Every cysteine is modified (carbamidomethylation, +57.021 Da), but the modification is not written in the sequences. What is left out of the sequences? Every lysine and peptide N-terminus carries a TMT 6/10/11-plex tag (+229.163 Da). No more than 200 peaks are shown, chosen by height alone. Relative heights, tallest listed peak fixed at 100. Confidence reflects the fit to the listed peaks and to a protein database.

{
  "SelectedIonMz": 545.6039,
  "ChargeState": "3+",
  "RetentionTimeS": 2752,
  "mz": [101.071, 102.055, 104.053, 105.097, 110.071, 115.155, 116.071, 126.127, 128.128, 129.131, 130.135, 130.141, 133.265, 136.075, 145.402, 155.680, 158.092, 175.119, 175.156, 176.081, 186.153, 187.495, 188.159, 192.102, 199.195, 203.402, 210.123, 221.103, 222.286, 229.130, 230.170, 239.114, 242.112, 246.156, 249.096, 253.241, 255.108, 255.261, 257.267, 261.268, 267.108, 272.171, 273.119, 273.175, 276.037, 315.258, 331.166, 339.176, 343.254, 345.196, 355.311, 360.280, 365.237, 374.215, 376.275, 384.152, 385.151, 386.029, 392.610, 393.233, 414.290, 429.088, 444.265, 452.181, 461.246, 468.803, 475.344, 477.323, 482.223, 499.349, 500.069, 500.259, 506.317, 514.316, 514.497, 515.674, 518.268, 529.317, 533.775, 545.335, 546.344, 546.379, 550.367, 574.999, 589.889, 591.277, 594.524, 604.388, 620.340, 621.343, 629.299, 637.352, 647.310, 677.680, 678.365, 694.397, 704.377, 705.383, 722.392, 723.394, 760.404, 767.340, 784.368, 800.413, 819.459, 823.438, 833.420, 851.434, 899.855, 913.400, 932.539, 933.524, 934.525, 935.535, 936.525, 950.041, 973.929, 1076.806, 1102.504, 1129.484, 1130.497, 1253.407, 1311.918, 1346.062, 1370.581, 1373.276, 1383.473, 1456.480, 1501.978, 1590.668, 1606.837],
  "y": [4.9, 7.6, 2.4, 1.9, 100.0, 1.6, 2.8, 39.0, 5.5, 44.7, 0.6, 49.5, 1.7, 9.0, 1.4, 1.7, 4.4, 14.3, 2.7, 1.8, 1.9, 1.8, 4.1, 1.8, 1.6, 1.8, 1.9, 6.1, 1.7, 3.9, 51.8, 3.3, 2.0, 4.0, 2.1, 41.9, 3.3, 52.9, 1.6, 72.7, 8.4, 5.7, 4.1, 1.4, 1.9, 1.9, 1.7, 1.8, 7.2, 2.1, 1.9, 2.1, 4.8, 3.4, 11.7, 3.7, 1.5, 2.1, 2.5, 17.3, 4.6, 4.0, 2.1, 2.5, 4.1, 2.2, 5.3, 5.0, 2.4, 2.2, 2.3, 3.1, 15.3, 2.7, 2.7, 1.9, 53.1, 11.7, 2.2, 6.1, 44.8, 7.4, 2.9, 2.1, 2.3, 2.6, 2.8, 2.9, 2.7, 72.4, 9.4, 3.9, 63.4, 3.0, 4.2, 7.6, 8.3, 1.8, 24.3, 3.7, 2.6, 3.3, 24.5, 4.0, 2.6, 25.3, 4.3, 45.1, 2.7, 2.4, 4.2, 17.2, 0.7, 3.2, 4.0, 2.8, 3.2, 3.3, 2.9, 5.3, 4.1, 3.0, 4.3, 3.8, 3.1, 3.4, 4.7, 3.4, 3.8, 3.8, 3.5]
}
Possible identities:
1) YIDTEHEGSQAR: 0.99
Chemical formula: C66[13C]4H108N19[15N]O25
Monoisotopic mass: 1633.7899 Da
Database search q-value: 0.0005
Protein match: Protein transport protein SEC23 (MGAL_10B000911, A0A8B6BZ28)
Residues: 712-723
Taxon: Mytilus galloprovincialis
Precursor neutral mass: 1633.790 Da
Fragment assignments: imm(Q) (101.07), imm(E) (102.06), imm(H) (110.07), tag reporter (126.13), tag reporter (128.13), tag reporter (129.13), tag reporter (130.14), tag reporter (130.14), imm(Y) (136.08), y1-17 (158.09), y1 (175.12), y2-17 (229.13), intact tag (230.17), internal-EH-28 (239.11), y2 (246.16), internal-EH-18 (249.10), internal-GSQ-18 (255.11), internal-EH (267.11), internal-GSQ (273.12), a1 (365.24), y3 (374.22), b1 (393.23), y4 (461.25), y5-18 (500.26), b2 (506.32), y5 (518.27), b3 (621.34), y6-18 (629.30), y6 (647.31), a4 (694.40), b4-18 (704.38), b4-18 isotope (705.38), b4 (722.39), b4 isotope (723.39), y7-17 (767.34), y7 (784.37), a5 (823.44), b5-18 (833.42), b5 (851.43), y10 (1129.48), y10 isotope (1130.50)

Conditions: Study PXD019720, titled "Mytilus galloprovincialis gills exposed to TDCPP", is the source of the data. The origin of the sample is Mytilus galloprovincialis. Sample conditions: run type: fraction series; material: gills; mixed conditions: control, solvent control (acetone) and TDCPP 10 µg/L at 7 and 28 days; extract: high pH reversed-phase peptide fraction; fraction: fraction 3. Proteins were digested with trypsin. Measured on LTQ Orbitrap Elite.